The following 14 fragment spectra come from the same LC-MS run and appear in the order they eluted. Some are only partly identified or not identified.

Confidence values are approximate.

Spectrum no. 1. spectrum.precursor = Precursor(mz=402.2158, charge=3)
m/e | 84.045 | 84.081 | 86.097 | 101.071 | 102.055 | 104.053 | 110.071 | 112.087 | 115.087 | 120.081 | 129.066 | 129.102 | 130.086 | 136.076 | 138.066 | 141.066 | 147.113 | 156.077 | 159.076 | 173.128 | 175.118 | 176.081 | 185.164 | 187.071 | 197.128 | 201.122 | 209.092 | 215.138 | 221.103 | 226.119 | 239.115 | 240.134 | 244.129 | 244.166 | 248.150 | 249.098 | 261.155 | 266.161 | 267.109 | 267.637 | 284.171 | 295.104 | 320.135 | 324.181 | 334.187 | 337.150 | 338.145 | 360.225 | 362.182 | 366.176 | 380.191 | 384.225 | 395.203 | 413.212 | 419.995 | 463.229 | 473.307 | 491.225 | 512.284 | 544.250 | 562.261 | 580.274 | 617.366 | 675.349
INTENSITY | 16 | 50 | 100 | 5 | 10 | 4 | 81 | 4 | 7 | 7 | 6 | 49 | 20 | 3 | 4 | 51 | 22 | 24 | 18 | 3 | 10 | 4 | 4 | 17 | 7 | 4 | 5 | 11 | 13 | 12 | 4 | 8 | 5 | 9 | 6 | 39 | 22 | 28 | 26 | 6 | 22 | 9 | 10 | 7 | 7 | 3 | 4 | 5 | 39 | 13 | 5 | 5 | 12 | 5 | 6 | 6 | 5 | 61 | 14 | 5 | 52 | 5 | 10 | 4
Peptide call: EIHEAIVEHK (confidence 90%)
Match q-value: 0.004 | Order not shown by the fragments: E1-H3, E4-A5
Interpreted peaks: 84.045: imm E-H2O, 84.081: imm K-NH3, 86.097: imm L/I, 102.055: a1, 110.071: imm H, 129.102: y1-H2O, 130.086: y1-NH3, 147.113: y1, 215.138: a2, 239.115: int HE-CO, 249.098: int HE-H2O, 266.161: y2-H2O, 267.109: int HE, 284.171: y2, 320.135: int HEA-H2O, 338.145: int HEA, 362.182: b3-H2O, 366.176: int VEH, 380.191: b3, 395.203: y3-H2O, 413.212: y3, 491.225: b4-H2O, 512.284: y4, 562.261: b5-H2O, 580.274: b5, 675.349: b6-H2O

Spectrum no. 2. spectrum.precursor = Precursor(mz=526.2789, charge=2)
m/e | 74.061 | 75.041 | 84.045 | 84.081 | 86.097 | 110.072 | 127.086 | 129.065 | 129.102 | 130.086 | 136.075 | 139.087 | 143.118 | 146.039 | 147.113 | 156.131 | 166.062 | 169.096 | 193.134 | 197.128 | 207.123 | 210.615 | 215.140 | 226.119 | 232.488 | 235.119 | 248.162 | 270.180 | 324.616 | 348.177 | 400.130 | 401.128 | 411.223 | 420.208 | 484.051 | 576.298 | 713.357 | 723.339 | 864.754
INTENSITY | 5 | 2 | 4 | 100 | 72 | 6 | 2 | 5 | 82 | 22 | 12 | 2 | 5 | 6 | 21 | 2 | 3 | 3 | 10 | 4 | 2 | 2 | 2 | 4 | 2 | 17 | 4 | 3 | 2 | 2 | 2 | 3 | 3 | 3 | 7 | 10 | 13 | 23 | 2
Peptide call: no peptide assigned

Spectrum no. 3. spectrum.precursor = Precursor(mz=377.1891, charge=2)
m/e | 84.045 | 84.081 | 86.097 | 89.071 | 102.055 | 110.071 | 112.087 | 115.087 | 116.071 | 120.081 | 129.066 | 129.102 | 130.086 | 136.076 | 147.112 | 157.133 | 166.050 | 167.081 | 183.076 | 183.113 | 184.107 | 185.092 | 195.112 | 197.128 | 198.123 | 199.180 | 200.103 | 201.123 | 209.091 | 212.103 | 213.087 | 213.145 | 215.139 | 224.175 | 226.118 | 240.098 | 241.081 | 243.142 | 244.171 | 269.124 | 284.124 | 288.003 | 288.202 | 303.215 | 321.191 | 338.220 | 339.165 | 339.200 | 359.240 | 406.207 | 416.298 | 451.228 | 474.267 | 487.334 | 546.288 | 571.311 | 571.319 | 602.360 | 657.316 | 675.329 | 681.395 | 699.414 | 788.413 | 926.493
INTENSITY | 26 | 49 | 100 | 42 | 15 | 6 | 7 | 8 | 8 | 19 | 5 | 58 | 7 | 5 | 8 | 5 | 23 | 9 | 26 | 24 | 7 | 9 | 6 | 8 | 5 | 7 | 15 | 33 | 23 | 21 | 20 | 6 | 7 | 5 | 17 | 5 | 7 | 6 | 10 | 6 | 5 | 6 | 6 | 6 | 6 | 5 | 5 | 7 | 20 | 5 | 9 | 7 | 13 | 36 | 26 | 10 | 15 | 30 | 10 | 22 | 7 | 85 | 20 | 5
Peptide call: none found

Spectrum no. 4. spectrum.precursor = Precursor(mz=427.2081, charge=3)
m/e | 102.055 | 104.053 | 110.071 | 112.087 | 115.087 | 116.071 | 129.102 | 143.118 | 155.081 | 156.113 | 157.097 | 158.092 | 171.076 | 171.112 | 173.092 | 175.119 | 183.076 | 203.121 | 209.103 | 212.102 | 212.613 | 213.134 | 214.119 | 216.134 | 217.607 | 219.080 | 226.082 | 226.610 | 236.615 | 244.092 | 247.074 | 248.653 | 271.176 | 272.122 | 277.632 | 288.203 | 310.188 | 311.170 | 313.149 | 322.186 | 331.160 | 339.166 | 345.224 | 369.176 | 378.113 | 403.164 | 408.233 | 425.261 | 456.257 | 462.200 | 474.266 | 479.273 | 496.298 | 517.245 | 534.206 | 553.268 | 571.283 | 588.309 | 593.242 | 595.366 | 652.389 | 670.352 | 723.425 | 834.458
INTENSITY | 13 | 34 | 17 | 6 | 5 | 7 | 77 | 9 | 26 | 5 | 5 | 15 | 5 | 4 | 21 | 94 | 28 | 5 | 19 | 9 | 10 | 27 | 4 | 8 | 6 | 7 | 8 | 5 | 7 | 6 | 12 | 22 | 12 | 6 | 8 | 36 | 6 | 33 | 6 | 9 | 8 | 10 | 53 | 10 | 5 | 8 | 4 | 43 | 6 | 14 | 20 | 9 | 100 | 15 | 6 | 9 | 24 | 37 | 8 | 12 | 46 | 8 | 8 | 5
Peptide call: KDFHDEYGIR (confidence 30%)
Interpreted peaks: 102.055: imm E, 110.071: imm H, 112.087: imm R-NH3, 158.092: y1-NH3, 175.119: y1, 216.134: a2, 271.176: y2-NH3, 288.203: y2, 345.224: y3

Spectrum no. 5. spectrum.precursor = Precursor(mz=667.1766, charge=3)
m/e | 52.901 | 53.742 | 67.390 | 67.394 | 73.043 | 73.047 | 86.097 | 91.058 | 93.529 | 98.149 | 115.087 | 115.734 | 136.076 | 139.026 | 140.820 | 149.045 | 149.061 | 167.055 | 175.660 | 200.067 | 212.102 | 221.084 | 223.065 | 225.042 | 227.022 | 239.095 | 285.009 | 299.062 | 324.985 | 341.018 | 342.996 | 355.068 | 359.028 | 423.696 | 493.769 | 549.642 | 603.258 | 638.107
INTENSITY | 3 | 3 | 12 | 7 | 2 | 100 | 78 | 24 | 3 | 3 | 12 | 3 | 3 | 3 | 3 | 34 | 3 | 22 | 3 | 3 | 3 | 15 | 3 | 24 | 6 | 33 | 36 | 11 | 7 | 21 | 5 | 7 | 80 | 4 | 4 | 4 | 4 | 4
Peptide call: unidentified

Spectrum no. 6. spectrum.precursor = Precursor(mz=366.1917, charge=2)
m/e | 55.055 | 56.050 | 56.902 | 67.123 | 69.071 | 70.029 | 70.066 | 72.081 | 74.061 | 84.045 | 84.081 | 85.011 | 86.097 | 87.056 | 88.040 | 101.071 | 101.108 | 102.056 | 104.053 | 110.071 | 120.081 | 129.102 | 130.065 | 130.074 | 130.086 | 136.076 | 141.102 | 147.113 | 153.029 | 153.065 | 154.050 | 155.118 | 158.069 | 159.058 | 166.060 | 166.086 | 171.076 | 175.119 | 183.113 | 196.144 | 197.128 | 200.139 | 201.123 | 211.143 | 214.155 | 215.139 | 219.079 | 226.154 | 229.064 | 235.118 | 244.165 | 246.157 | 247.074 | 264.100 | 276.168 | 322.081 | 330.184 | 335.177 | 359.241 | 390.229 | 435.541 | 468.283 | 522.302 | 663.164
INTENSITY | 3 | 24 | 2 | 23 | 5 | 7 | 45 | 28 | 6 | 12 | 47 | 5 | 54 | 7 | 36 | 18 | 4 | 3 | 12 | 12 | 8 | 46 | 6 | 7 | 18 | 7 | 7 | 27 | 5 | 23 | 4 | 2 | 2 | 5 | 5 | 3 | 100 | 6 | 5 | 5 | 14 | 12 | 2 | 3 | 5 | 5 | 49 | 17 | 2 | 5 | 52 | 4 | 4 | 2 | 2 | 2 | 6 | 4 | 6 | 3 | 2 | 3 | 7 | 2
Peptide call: unassigned

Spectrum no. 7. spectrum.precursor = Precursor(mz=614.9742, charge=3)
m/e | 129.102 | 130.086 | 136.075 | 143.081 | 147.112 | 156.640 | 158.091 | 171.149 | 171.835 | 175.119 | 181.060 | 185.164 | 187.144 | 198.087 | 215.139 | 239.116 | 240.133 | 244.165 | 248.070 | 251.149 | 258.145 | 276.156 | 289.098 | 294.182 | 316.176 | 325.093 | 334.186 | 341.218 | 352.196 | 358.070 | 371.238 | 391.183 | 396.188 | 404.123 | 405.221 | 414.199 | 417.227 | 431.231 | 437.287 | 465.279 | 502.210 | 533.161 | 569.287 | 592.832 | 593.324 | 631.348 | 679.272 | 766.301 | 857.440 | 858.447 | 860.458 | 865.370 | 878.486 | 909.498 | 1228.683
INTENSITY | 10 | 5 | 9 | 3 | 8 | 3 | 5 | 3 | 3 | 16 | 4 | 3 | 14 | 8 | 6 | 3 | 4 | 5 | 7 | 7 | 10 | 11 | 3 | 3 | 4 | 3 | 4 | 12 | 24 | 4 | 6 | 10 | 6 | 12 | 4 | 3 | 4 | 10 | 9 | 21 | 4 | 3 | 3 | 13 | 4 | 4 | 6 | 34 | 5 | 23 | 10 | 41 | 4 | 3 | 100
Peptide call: no reliable match

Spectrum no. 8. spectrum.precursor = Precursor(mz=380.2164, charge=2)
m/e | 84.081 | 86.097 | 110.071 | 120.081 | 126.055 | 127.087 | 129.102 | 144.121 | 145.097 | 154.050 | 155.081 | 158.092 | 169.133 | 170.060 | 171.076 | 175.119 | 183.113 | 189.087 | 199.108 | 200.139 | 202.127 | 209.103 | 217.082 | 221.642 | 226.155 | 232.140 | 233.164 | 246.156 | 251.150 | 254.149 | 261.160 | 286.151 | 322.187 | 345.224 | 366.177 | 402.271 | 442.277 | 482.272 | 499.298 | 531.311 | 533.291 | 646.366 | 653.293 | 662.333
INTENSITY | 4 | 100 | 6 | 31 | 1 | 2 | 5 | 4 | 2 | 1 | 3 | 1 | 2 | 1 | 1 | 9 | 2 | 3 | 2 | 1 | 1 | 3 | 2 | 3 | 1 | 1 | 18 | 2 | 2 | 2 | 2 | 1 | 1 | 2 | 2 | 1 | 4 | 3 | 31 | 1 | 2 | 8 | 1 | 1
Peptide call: EVEAIAK (confidence 35%)
Interpreted peaks: 84.081: imm K-NH3, 86.097: imm L/I, 129.102: y1-H2O, 200.139: y2-H2O, 402.271: y4, 531.311: y5

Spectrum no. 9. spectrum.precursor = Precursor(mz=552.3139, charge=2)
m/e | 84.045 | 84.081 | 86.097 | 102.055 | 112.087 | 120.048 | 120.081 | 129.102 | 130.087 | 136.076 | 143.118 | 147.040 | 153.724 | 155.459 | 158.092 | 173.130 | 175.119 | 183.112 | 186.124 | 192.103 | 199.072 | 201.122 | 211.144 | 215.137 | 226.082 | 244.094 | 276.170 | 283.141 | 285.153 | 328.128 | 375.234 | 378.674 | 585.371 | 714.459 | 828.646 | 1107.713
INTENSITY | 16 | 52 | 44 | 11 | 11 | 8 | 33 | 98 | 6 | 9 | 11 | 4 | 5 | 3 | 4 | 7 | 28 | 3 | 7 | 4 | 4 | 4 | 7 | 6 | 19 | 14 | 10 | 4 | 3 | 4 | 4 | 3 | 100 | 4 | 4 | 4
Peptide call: ENFKPISIR (confidence 55%)
Interpreted peaks: 84.045: imm E-H2O, 84.081: imm K-NH3, 86.097: imm L/I, 102.055: a1, 112.087: imm R-NH3, 120.081: imm F, 158.092: y1-NH3, 173.130: int IS-CO, 175.119: y1, 183.112: int IS-H2O, 201.122: int IS, 211.144: int PI, 226.082: b2-H2O, 244.094: b2, 276.170: int FK, 375.234: y3, 585.371: y5

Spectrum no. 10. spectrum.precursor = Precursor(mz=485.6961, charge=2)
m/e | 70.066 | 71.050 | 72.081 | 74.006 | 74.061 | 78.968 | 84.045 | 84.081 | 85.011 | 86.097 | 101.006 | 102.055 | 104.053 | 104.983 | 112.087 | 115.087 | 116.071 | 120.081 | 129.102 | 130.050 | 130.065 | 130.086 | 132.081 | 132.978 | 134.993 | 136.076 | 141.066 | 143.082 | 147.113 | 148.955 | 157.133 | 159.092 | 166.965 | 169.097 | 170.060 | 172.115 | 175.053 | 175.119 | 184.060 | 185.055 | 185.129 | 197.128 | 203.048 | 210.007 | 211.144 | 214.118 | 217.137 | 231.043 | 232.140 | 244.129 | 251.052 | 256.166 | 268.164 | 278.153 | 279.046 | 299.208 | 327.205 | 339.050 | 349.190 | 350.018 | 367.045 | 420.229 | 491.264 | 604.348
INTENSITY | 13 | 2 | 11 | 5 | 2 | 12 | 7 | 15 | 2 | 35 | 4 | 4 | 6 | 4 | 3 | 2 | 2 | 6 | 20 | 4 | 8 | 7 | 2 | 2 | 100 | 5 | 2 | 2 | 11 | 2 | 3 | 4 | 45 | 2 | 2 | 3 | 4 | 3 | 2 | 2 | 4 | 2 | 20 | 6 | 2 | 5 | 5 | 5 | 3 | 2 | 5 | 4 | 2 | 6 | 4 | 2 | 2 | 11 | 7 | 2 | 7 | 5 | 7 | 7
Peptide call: unidentified

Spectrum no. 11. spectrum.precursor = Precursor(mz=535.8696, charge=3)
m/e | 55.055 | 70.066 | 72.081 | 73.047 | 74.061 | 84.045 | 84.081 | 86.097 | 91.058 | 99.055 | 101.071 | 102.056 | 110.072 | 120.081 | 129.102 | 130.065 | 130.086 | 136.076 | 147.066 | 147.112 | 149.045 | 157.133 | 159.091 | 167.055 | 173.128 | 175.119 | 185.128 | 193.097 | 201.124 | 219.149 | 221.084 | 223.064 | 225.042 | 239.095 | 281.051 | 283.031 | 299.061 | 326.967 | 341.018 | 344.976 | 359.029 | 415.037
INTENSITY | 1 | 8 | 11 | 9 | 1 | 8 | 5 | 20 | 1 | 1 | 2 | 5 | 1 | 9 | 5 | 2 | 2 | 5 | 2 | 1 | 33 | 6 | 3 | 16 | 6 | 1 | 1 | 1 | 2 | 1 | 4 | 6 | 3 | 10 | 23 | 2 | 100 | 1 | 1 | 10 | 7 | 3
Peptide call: unknown

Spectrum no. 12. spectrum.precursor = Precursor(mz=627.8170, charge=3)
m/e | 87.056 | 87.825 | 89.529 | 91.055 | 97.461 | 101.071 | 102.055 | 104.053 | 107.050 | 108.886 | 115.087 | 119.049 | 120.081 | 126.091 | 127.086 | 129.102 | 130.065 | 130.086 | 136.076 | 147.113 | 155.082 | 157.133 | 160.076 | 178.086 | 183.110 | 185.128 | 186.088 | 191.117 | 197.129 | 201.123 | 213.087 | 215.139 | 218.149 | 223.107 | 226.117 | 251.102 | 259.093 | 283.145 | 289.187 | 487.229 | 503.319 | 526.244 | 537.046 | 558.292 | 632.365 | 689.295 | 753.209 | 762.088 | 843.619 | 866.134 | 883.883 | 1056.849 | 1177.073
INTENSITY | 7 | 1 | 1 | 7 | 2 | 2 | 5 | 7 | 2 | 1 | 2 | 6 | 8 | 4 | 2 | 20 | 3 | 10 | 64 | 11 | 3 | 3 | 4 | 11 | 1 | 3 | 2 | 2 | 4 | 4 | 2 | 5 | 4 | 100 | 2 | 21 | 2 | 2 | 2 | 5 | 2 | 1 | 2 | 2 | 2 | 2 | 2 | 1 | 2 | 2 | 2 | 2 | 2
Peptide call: unassigned

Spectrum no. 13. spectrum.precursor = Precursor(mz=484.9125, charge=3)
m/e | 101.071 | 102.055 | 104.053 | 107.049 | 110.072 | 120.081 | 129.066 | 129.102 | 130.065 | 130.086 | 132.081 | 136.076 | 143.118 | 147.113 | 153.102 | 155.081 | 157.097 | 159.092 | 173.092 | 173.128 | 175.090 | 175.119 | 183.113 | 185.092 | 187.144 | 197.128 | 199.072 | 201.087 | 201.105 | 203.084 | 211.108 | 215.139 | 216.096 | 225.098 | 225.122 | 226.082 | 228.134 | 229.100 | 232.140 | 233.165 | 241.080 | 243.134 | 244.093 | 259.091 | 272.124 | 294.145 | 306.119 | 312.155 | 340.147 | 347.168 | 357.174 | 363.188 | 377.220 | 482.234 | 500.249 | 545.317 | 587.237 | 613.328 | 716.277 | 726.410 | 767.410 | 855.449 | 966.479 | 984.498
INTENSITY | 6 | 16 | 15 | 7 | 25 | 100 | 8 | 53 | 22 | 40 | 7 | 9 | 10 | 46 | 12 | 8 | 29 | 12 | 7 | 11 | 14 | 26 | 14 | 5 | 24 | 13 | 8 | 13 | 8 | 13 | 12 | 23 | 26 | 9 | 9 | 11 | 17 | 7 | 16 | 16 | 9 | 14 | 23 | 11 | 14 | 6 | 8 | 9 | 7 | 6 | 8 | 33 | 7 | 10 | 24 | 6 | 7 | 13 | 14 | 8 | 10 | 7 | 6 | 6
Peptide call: SPMAEAVFKDMVK (confidence 65%)
Interpreted peaks: 102.055: imm E, 104.053: imm M, 120.081: imm F, 129.102: y1-H2O, 130.086: y1-NH3, 147.113: y1, 157.097: a2, 185.092: b2, 272.124: int AEA, 377.220: y3, 767.410: y6
Likely interfering peptide: INELEEILHSEK, 3+, precursor 485.26. Ions: 228.134: b2, 357.174: b3, 363.188: y3, 500.249: y4, 613.328: y5, 726.410: y6, 984.498: y8

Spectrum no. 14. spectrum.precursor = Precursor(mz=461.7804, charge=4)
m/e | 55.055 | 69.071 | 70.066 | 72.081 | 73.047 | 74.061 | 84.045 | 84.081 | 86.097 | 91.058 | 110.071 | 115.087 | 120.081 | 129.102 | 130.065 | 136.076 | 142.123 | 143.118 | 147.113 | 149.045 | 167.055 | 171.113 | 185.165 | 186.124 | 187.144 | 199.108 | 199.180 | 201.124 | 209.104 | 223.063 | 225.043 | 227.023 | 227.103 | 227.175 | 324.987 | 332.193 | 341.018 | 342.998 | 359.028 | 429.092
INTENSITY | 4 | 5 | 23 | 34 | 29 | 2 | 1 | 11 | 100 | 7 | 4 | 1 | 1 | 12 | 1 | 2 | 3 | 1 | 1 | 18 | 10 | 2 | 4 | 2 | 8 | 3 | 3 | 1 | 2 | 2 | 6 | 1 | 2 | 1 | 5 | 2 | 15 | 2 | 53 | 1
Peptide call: unknown

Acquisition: The biological source of the sample is Priestia megaterium NBRC 15308 = ATCC 14581. Recorded for this sample: strain: NBRC 15308 (ATCC 14581). The protease here was trypsin. Data were collected on Q Exactive.